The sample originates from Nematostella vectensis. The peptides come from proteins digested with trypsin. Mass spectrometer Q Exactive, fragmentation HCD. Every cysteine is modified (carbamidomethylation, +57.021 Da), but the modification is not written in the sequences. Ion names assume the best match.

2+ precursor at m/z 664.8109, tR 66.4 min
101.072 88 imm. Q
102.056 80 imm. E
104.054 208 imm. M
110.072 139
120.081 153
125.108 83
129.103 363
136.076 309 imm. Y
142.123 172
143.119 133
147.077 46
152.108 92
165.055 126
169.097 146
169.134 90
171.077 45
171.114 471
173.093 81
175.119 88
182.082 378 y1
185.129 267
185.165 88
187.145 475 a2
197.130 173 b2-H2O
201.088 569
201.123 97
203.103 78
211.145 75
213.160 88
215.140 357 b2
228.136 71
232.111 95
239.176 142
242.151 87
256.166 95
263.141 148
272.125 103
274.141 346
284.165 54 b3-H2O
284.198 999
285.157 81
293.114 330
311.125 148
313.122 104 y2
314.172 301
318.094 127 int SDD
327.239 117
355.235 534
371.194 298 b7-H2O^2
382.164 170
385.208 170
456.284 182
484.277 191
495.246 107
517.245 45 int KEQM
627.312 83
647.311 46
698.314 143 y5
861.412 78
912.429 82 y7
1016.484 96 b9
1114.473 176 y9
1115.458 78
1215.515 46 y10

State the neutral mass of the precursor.
Neutral mass = 2 × (m/z − 1.00728) = 1327.607 Da.

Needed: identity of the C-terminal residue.
Y = tyrosine.

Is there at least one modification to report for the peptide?
Nope.

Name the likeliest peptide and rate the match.
1. LTSDDVKEQMY (secure, 99%)

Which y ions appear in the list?
y1, y2, y5, y7, y9 and y10.